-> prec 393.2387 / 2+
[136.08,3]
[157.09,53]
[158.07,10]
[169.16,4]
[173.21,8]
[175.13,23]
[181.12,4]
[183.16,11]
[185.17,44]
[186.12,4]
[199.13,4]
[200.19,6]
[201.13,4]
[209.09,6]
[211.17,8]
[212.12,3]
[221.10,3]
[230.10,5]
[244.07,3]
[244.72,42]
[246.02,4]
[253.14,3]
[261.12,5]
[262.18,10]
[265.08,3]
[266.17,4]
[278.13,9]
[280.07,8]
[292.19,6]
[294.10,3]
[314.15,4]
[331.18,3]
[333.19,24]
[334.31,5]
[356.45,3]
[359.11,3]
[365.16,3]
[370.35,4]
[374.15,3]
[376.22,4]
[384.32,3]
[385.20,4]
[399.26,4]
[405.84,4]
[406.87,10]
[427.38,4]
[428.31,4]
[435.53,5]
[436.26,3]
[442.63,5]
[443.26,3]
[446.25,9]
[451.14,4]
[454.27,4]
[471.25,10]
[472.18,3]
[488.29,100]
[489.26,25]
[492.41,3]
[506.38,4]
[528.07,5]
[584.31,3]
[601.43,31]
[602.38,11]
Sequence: ALLPLCR, probability 90%
PTMs: none
Molecular formula: C35H64N10O8S
Precursor error: -0.1 ppm
Share of listed intensity explained: 58%
Cleavages seen: 4 of 6
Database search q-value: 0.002
Protein: Dual specificity protein phosphatase 15 (Dusp15, Q8R4V2)
Position in protein: 167-173
Protein's organism: Mus musculus
Residues the ladder does not order: A1-L2, P4-L5
Annotation: 175.13 y1 | 278.13 y2 | 488.29 y4 | 244.72 y4²⁺ | 601.43 y5 | 185.17 b2 | 261.12 y2-NH3 | 471.25 y4-NH3 | 584.31 y5-NH3 | 157.09 a2 or y1-H2O | 472.18 y4-NH3 13C | 489.26 y4 13C | 602.38 y5 13C

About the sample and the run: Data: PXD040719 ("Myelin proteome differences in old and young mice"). Sample species: Mus musculus. Proteins were proteolysed with trypsin. MS2 spectra: HCD, acquired on Orbitrap Fusion Lumos. MS2 resolution: low (0.5 m/z tolerance).